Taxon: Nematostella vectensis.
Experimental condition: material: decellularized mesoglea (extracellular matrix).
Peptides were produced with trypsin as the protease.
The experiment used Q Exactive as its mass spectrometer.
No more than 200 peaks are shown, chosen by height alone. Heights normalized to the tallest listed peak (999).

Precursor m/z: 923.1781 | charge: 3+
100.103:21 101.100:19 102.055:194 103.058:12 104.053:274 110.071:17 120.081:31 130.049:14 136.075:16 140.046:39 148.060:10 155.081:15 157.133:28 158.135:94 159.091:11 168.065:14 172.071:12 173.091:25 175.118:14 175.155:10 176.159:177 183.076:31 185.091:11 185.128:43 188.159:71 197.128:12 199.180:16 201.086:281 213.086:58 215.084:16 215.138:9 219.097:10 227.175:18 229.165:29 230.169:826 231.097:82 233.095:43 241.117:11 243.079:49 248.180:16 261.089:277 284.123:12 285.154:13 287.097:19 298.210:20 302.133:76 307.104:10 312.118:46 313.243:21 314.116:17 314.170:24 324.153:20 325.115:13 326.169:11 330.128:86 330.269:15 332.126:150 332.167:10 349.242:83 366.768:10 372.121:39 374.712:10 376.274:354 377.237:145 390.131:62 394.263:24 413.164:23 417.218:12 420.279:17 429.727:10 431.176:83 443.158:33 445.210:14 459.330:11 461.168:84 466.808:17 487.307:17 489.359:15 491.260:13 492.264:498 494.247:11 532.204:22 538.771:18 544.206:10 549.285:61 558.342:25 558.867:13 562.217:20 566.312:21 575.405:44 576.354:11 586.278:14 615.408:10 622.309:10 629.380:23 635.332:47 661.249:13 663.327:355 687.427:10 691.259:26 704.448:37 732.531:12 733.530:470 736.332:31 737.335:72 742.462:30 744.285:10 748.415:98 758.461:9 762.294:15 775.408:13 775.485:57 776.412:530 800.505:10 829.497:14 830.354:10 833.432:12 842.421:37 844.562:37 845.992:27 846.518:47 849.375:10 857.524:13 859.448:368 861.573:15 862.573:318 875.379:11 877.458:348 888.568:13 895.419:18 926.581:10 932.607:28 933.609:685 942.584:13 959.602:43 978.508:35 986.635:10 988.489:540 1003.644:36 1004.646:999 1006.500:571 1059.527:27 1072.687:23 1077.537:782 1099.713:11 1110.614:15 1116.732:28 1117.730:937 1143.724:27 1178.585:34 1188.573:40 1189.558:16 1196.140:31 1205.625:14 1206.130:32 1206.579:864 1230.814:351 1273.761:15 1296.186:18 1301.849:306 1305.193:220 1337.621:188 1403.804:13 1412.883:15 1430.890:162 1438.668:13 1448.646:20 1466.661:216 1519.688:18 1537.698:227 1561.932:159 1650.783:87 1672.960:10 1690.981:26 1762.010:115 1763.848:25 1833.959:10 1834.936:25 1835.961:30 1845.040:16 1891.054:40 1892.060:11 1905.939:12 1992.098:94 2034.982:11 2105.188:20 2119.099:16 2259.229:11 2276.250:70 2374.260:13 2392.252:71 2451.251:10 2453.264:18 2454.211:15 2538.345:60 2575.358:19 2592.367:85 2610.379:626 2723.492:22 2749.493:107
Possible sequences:
1) (tmt)-FDGNITEAEMEAILAAEK(tmt)K(tmt) (99%)
Modifications: a TMT 6/10/11-plex tag on the N-terminus, a TMT 6/10/11-plex tag on K18 and a TMT 6/10/11-plex tag on K19
Elemental formula: C114[13C]12H206N25[15N]3O38S
Calculated monoisotopic mass: 2766.5082 Da
Bonds covered: 18 of 18
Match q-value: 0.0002
Protein: Integrin alpha-2 domain-containing protein (NEMVEDRAFT_v1g238305, A7RHH6)
Residues: 1257-1275
Precursor neutral mass: 2766.512 Da
Fragment assignments:
1004.646: y5
1117.730: y6
1206.579: b9
230.169: cleaved tag
1077.537: b8
933.609: y4
1006.500: b7
988.489: b7-18
776.412: b5
492.264: b2
733.530: y2
859.448: b6-18
663.327: b4
376.274: y1
1230.814: y7
877.458: b6
862.573: y3
1301.849: y8
201.086: internal-EA
261.089: internal-EM
104.053: M immonium
1537.698: b12
1466.661: b11
102.055: E immonium
1337.621: b10
1430.890: y9
1561.932: y10
332.126: internal-AEM
377.237: b1
1762.010: y12
748.415: a5
1992.098: y14
1650.783: b13
330.128: internal-EAE
461.168: internal-EAEM
349.242: a1
431.176: internal-TEAE
231.097: internal-TE
302.133: internal-TEA
2392.252: b18
2276.250: y17
390.131: internal-EME
549.285: b3
213.086: internal-TE-18
243.079: internal-EM-18
635.332: a4
312.118: internal-EAE-18
233.095: internal-EM-28
185.128: internal-AI
1891.054: y13
1188.573: b9-18
372.121: internal-EME-18
844.562: y3-18
978.508: a7
1178.585: a9
183.076: internal-EA-18
1196.140: y18^2+
120.081: F immonium
157.133: internal-AI-28
845.992: y11^2+
1059.527: b8-18
1690.981: y11
173.091: internal-EA-28
558.342: internal-AEK(tmt)
314.170: internal-EAI
629.380: internal-AAEK(tmt)
298.210: internal-AIL
2105.188: y15
1448.646: b11-18
287.097: internal-DGN
227.175: internal-IL
1519.688: b12-18
487.307: internal-EK(tmt)
314.116: internal-AEM-18
199.180: internal-IL-28
1189.558: b9-17
1412.883: y9-18
445.210: internal-MEAI
285.154: internal-GNI
1438.668: a11
103.058: E immonium isotope
284.123: internal-TEA-18
197.128: internal-IT-18
172.071: internal-GN
1905.939: b16
2259.229: y17-17
1099.713: y6-18
1892.060: y13 isotope
2034.982: b17
1672.960: y11-18
986.635: y5-18
215.138: internal-IT